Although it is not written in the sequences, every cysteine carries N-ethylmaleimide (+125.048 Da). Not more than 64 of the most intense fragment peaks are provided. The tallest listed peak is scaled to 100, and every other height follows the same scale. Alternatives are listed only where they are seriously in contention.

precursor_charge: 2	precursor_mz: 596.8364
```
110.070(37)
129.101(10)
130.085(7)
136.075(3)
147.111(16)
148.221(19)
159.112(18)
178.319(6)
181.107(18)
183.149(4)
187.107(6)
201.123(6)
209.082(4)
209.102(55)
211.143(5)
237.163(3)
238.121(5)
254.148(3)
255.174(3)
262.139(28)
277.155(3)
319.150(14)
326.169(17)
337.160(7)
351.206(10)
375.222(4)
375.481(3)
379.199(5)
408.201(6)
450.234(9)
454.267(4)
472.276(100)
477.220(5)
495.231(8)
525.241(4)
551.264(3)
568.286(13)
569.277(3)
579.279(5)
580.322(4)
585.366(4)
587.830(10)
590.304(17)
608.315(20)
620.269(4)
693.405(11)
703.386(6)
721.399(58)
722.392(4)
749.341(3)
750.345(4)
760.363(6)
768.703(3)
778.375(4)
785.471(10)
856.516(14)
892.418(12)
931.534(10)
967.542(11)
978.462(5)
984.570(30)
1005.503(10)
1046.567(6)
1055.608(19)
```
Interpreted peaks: [(147.111, "y1"), (262.139, "y2"), (375.222, "y3"), (472.276, "y4"), (585.366, "y5"), (785.471, "y7"), (856.516, "y8"), (984.570, "y9"), (1055.608, "y10"), (209.102, "b2"), (337.160, "b3"), (408.201, "b4"), (495.231, "b5"), (608.315, "b6"), (721.399, "b7"), (931.534, "b9"), (1046.567, "b10"), (129.101, "y1-H2O"), (130.085, "y1-NH3"), (454.267, "y4-H2O"), (967.542, "y9-NH3"), (319.150, "b3-H2O"), (477.220, "b5-H2O"), (590.304, "b6-H2O"), (703.386, "b7-H2O"), (181.107, "a2"), (580.322, "a6"), (693.405, "a7"), (587.830, "prec-H2O++"), (183.149, "IP-CO internal"), (201.123, "SL internal"), (211.143, "IP internal"), (326.169, "PLD internal"), (110.070, "immonium H")]
Hits:
  HAQASLIPLDK (prob. 35%)
  HAQASLLPLDK (prob. 30%)
  HAQASLIPIDK (prob. 30%)
Mass alone cannot separate the I and L versions.

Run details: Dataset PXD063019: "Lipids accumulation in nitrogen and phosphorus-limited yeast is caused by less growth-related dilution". Species listed for the study: Yarrowia lipolytica and Rhodotorula toruloides. Sample details: strain: IFO0880; material: cells; method: label-free data-dependent acquisition, Orbitrap Fusion Lumos. The proteins were cleaved with trypsin. Fragmentation mode: HCD.